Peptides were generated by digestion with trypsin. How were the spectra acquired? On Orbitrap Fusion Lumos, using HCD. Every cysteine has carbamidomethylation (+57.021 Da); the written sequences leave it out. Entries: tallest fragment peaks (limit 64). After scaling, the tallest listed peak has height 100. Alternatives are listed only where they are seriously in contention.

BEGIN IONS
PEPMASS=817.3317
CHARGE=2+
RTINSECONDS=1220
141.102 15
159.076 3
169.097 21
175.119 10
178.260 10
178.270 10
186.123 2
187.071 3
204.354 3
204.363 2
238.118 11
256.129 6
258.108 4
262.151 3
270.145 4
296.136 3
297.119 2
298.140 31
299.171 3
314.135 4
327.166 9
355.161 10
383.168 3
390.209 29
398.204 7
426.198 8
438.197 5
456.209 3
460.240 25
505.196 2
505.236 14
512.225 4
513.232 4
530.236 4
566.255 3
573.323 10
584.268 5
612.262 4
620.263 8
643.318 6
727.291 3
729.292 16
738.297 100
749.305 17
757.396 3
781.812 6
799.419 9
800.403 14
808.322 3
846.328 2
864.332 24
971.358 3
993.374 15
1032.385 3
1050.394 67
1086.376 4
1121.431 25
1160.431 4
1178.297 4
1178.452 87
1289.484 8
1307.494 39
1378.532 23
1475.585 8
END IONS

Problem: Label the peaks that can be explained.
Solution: {"175.119": "y1+", "262.151": "y2+", "390.209": "y4+", "505.236": "y5+", "620.263": "y6+", "749.305": "y7+", "864.332": "y8+", "993.374": "y9+", "1050.394": "y10+", "1121.431": "y11+", "1178.452": "y12+", "1307.494": "y13+", "1378.532": "y14+", "1475.585": "y15+", "738.297": "y15++", "781.812": "y16++", "159.076": "b2+", "256.129": "b3+", "327.166": "b4+", "456.209": "b5+", "513.232": "b6+", "584.268": "b7+", "846.328": "y8-H2O+", "1032.385": "y10-H2O+", "1289.484": "y13-H2O+", "729.292": "y15-H2O++", "238.118": "b3-H2O+", "438.197": "b5-H2O+", "566.255": "b7-H2O+", "299.171": "a4+", "808.322": "prec-H2O++", "141.102": "int PA-CO", "169.097": "int PA", "187.071": "int EG", "258.108": "int AEG", "298.140": "int PAE", "355.161": "int PAEG", "426.198": "int PAEGA"}

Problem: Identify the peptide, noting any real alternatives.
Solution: ASPAEGAGEDEDDGASR [99%]

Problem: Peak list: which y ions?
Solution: y1, y2, y4, y5, y6, y7, y8, y9, y10, y11, y12, y13, y14, y15 and y16.

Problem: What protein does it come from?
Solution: Solute carrier family 8 member A2 (SLC8A2, A0A0A0MXD4, Papio anubis), residues 540 to 556.

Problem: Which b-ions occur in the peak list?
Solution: b2, b3, b4, b5, b6 and b7.

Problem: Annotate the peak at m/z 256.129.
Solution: Identity of m/z 256.129: b3+ - the first 3 residues (ASP), charge 1+.